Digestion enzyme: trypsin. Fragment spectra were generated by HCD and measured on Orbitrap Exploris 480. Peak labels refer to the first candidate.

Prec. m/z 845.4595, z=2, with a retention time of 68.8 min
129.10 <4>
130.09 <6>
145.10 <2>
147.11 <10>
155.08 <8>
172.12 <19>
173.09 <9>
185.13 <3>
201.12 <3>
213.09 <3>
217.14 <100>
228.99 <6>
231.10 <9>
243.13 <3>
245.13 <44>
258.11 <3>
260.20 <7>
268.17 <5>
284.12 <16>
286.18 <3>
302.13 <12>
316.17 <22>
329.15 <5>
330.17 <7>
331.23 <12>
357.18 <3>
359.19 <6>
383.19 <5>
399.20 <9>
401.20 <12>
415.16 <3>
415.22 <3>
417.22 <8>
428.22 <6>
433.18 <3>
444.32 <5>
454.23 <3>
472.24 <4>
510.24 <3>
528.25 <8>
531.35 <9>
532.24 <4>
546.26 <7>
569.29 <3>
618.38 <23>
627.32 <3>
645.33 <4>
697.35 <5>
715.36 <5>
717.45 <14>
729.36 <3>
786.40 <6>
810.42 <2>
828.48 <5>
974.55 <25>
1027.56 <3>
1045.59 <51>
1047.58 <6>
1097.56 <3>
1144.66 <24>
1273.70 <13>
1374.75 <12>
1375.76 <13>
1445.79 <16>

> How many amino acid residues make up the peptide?
It contains 16 residues.

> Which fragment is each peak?
217.14 [a2] | 1045.59 [y10] | 245.13 [b2] | 974.55 [y9] | 1144.66 [y11] | 618.38 [y6] | 316.17 [b3] | 1445.79 [y14] | 284.12 [int(ATE-H2O)] | 717.45 [y7] | 1273.70 [y12] | 1375.76 [y13 iso1] | 302.13 [int(ATE)] | 331.23 [y3] | 1374.75 [y13] | 401.20 [int(ATEV)] | 147.11 [y1] | 231.10 [int(TE)] | 399.20 [b4-H2O] | 173.09 [int(AT)] | 531.35 [y5] | 417.22 [b4] | 528.25 [b5-H2O] | 155.08 [int(AT-H2O)] | 546.26 [b5] | 330.17 [int(TEV)] | 260.20 [y2] | 130.09 [y1-NH3] | 359.19 [int(SSLA)] | 428.22 [int(VAEQ)] | 444.32 [y4] | 329.15 [int(AEQ)] | 828.48 [y8-NH3] | 268.17 [int(IAT-H2O)] | 129.10 [y1-H2O] | 645.33 [b6] | 627.32 [b6-H2O] | 357.18 [int(EQV)] | 201.12 [int(SL)] | 213.09 [int(TE-H2O)] | 258.11 [int(EQ)] | 185.13 [int(IA)] | 286.18 [int(IAT)] | 415.22 [int(IATE)] | 145.10 [int(AT-CO)]

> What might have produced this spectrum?
MIATEVAEQVSSLAIK, 99%

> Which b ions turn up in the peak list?
b2, b3, b4, b5 and b6.